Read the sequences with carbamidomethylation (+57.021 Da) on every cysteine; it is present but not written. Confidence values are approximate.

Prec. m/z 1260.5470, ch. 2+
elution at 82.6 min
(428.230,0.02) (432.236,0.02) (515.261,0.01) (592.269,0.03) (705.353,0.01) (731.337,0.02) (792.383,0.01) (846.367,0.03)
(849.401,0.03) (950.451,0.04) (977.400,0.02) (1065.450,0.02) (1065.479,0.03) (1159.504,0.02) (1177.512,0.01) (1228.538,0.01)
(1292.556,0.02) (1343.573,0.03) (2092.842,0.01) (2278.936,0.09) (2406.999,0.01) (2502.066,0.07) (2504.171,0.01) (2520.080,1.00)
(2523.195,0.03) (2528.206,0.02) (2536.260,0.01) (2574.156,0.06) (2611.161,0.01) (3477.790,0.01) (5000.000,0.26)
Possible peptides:
1. LQWSSEDMSLDYDTGSLCWAR (prob. 0.65)
2. IQWSSEDMSLDYDTGSLCWAR (prob. 0.35)
Precursor neutral mass: 2519.079 Da
What each peak is, taking the likeliest candidate: b(3)+ 428.230 | y(3)+ 432.236 | b(4)+ 515.261 | y(4)+ 592.269 | y(5)+ 705.353 | b(6)+ 731.337 | y(6)+ 792.383 | b(7)+ 846.367 | y(7)+ 849.401 | y(8)+ 950.451 | b(8)+ 977.400 | y(9)+ 1065.479 | b(10)-H2O+ 1159.504 | b(10)+ 1177.512 | y(10)+ 1228.538 | b(11)+ 1292.556 | y(11)+ 1343.573 | y(18)+ 2092.842 | y(19)+ 2278.936 | y(20)+ 2406.999 | precursor+ 2520.080

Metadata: Organism of origin: Adineta vaga. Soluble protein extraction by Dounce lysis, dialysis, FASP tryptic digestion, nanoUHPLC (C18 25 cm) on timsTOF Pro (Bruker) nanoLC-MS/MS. Cleavage enzyme: trypsin. Acquired on timsTOF Pro.